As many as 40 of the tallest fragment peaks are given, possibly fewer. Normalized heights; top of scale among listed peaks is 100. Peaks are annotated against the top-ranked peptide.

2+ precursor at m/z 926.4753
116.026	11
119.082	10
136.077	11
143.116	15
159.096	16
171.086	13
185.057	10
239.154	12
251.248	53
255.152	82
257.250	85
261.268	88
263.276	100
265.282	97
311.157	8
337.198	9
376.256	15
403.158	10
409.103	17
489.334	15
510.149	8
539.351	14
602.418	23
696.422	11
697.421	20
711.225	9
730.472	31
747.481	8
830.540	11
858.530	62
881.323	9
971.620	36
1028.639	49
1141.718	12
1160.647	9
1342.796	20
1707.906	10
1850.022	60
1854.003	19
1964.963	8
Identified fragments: [(409.103, "y_3"), (510.149, "y_4"), (711.225, "y_6"), (881.323, "y_8"), (376.256, "b_1"), (489.334, "b_2"), (602.418, "b_3"), (730.472, "b_4"), (858.530, "b_5"), (971.620, "b_6"), (1028.639, "b_7"), (1141.718, "b_8"), (1342.796, "b_10"), (830.540, "a_5")]
Top candidate: (+304.21)-AILQQLGLNSTC(+57.02)DD
Confidence in the match: very strong
PTMs: a TMTpro tag on the N-terminus and carbamidomethylation on C12; Chemical formula: C71[13C]7H131N19[15N]2O28S; Theoretical neutral mass: 1850.9369 Da; Precursor mass error: -0.4 ppm; Bond coverage: 10 of 13; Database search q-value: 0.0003; Peptide ends: one end was not made by the enzyme; Order not fixed by the main ion series: N9-S10, C12-D14

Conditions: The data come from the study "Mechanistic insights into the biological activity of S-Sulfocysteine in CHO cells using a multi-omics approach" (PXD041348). Sample origin: Cricetulus griseus. The digestion used trypsin. Instrument for these spectra: timsTOF Pro.